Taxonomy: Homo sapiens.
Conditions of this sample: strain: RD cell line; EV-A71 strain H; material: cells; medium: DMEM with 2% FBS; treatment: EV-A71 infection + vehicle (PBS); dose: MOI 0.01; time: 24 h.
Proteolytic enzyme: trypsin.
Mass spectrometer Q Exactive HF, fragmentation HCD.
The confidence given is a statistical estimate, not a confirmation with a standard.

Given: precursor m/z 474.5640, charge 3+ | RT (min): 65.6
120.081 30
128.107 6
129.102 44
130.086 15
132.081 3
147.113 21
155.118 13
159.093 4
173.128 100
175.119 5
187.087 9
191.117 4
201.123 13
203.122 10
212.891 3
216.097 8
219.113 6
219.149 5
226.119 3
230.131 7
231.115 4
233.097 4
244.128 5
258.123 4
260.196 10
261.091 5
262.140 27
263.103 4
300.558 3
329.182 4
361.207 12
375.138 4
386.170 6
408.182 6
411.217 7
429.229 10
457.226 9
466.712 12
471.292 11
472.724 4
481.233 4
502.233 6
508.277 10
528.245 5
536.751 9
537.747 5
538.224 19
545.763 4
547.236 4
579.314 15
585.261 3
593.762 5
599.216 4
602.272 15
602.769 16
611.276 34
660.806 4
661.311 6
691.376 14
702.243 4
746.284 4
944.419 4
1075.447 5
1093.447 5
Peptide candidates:
1) TVMENFVAFVDK plus a sodium ion in place of a proton (+21.982 Da), site not determined - 90%
Species: Bos taurus
Observed mass: 1420.670 Da
Labelled peaks:
120.081  F immonium
129.102  y1-H2O
130.086  y1-NH3
147.113  y1
173.128  a2
191.117  internal-AF-CO
201.123  b2
203.122  internal-VM-CO
219.113  internal-AF
231.115  internal-VM
244.128  y2-H2O
262.140  y2
361.207  y3
508.277  y4
545.763  y9++
579.314  y5
602.272  y10-H2O++
602.769  y10-NH3++
611.276  y10++